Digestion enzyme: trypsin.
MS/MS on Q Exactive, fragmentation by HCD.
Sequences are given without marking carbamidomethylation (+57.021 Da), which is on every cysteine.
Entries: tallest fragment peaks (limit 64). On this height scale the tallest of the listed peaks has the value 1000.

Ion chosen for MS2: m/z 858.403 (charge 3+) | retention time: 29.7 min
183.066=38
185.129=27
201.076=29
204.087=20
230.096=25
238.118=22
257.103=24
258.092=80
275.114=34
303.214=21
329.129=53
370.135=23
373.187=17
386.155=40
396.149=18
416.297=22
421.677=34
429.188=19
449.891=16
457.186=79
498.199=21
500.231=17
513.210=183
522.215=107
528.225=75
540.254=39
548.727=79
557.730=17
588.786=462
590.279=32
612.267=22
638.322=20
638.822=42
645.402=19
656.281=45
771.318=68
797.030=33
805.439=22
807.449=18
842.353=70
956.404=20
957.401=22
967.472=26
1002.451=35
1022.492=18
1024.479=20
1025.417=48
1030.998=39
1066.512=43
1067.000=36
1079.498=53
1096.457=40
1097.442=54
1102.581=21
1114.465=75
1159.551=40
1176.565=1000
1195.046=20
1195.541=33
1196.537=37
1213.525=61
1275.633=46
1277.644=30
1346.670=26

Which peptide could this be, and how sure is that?
LAPCAGAAQDANSAVPGGCCTQIKR
Chance of being right: 0.99

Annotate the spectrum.
  1176.57 y10
  588.79 y10(2+)
  258.09 PC internal
  457.19 PCAGA internal
  528.23 PCAGAA internal
  329.13 APC internal
  1079.50 y9
  1275.63 y11
  1066.51 y21(2+)
  1159.55 y10-17
  540.25 y9(2+)
  1031.00 y20(2+)
  1195.54 y23(2+) 13C
  797.03 y23(3+)
  185.13 b2
  1346.67 y12
  230.10 PC-28 internal
  416.30 y3
  805.44 y6
  303.21 y2
  638.32 y11(2+)
  1195.05 y23(2+)
  645.40 y5
  1022.49 y8